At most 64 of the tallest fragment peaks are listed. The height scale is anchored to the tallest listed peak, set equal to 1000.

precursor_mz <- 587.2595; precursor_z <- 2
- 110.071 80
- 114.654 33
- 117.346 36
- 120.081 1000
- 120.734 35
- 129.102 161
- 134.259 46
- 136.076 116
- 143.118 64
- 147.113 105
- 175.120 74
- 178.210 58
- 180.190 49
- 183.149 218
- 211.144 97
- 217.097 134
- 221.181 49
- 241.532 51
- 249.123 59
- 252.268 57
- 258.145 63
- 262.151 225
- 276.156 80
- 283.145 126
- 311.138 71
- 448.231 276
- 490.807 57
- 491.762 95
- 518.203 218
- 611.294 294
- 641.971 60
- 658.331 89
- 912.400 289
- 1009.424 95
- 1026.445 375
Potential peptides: {"FNDWYWSR": "very high, 99%"}
Formula: C57H68N14O14 | Matched intensity: 56% | Bonds covered: 6 of 7 | Precursor neutral mass: 1172.504 Da | Order taken from the database: D3-W4
Marked peaks:
mz,ion
175.120,y(1)
262.151,y(2)
448.231,y(3)
611.294,y(4)
912.400,y(6)
1026.445,y(7)
1009.424,y(7)-NH3
120.081,imm(F)
136.076,imm(Y)

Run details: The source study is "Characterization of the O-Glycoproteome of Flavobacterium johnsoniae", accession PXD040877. Species sampled: Flavobacterium johnsoniae UW101. Sample conditions: strain: UW101; extract: SDS-PAGE gel bands, trypsin digest. The proteins were cleaved with trypsin. Instrument | Orbitrap Fusion Lumos.